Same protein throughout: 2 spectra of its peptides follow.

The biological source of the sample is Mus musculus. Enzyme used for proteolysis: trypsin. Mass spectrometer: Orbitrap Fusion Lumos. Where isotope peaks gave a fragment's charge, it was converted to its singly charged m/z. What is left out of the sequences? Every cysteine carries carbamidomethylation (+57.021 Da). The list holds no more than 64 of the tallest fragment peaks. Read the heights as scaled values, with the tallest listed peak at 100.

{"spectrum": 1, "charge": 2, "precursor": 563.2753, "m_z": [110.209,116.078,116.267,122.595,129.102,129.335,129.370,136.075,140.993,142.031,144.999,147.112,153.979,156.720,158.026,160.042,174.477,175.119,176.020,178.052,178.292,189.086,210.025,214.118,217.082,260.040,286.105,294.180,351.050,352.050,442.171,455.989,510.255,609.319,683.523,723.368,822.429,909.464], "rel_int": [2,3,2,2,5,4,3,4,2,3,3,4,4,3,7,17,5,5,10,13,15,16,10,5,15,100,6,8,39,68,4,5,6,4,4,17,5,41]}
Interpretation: SESVNVTDFK
Certainty: secure, 99%
Interpreted peaks: y(1)-H2O (129.102) | y(1) (147.112) | a(2) (189.086) | b(2) (217.082) | b(3)-H2O (286.105) | y(2) (294.180) | y(4) (510.255) | y(5) (609.319) | y(6) (723.368) | y(7) (822.429) | y(8) (909.464)

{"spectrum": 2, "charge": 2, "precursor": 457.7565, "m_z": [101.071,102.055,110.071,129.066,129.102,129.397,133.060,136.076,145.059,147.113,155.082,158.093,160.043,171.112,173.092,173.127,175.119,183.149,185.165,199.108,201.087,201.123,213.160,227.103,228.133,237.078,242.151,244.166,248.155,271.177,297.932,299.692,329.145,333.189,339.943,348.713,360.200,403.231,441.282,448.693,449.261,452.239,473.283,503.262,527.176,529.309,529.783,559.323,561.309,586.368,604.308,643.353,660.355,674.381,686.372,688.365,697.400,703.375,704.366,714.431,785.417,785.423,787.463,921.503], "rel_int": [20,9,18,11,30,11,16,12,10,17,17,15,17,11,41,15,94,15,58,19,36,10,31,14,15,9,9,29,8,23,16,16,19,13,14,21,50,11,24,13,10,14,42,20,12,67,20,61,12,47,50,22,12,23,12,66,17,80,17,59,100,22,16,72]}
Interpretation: AEQLLGQR
Certainty: probable, 95%
Interpreted peaks: Imm-Q (101.071) | Imm-E (102.055) | y(1)-NH3 (158.093) | a(2) (173.092) | y(1) (175.119) | b(2) (201.087) | b(3) (329.145) | y(3) (360.200) | y(4) (473.283) | y(5) (586.368) | y(6)-NH3 (697.400) | y(6) (714.431)

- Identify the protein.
  Nesprin-2 (Syne2, Q6ZWQ0).